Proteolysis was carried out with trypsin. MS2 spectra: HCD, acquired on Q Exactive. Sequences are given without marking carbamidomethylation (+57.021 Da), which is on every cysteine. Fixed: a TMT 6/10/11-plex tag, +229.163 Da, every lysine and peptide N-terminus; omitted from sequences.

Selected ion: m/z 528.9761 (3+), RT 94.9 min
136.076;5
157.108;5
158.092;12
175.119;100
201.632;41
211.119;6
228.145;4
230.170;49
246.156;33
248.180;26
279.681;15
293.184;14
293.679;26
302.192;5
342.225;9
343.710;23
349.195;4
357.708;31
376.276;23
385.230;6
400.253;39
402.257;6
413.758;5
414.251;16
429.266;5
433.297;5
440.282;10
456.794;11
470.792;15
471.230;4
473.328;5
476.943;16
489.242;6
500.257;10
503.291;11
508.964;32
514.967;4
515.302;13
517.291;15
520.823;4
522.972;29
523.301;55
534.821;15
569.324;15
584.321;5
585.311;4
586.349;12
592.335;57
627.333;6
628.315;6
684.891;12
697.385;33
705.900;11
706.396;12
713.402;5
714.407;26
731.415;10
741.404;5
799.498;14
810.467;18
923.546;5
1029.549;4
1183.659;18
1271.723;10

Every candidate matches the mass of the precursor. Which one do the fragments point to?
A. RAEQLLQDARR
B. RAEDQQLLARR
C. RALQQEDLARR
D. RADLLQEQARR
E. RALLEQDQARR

Answer: A, RAEQLLQDARR. Ion matches (b and y): 13 for A, 8 for B, 7 for C, 6 for D and 7 for E.

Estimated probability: 0.99
Labelled peaks: 175.119: y1, 592.335: b8 2+, 523.301: p-NH3 3+, 230.170: tag ion, 201.632: y3 2+, 697.385: b4-NH3, 357.708: b4 2+, 522.972: p-H2O 3+, 714.407: b4, 293.679: b3 2+, 1183.659: b8, 810.467: b5-NH3, 414.251: b5 2+, 534.821: b7 2+, 470.792: b6 2+, 569.324: b3-NH3, 158.092: y1-NH3, 586.349: b3, 706.396: b10 2+ M+1, 705.900: b10 2+, 500.257: y4-NH3, 440.282: b2-NH3, 402.257: y3, 627.333: y5-H2O, 385.230: y3-NH3, 628.315: y5-NH3, 741.404: y6-NH3, 923.546: b6-NH3, 157.108: y1-H2O, 349.195: b4-NH3 2+, 228.145: internal-AR, 471.230: internal-QDAR